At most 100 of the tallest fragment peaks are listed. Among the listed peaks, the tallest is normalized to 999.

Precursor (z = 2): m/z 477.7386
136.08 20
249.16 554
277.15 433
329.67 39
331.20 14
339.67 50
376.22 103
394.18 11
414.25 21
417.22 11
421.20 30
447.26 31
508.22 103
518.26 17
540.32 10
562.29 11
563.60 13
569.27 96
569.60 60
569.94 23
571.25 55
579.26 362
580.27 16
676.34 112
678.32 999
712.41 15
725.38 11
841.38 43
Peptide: LYVANC[Carbamidomethyl]SK (very strong)
PTMs: carbamidomethylation on C6
Chemical formula: C41H67N11O13S
Theoretical neutral mass: 953.4641 Da
Mass error: -1.5 ppm
Cleavages seen: 5 of 7
Protein match: Serine-repeat antigen protein 6 (SERA6, Q9TY96)
Location: 670-677
Observed mass: 953.463 Da
Specificity: one end was not made by the enzyme
Residues whose order the peaks leave open: C6-K8
Peak labels: 136.08 Y immonium; 249.16 a2; 277.15 b2; 339.67 y6++; 376.22 b3; 394.18 y3; 421.20 y7++; 447.26 b4; 508.22 y4; 579.26 y5; 678.32 y6; 841.38 y7

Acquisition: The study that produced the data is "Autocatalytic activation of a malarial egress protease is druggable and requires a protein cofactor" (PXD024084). Organism: Plasmodium falciparum 3D7. The study examines how the malaria parasite egress protease SERA6 is activated at egress. Internally HA-tagged SERA6 (SERA6-mTAP) was immunoprecipitated from schizonts sampled over the course of egress. Coomassie-stained gel bands were analysed by peptide mapping to define the processed SERA6 species and co-purifying proteins. The sample: material: schizonts (in human erythrocytes); extract: anti-HA immunoprecipitate, SDS-PAGE gel band; fraction: gel band B. Proteolytic enzyme: trypsin. Fragmentation was carried out by CID, with Orbitrap Fusion Lumos as the instrument.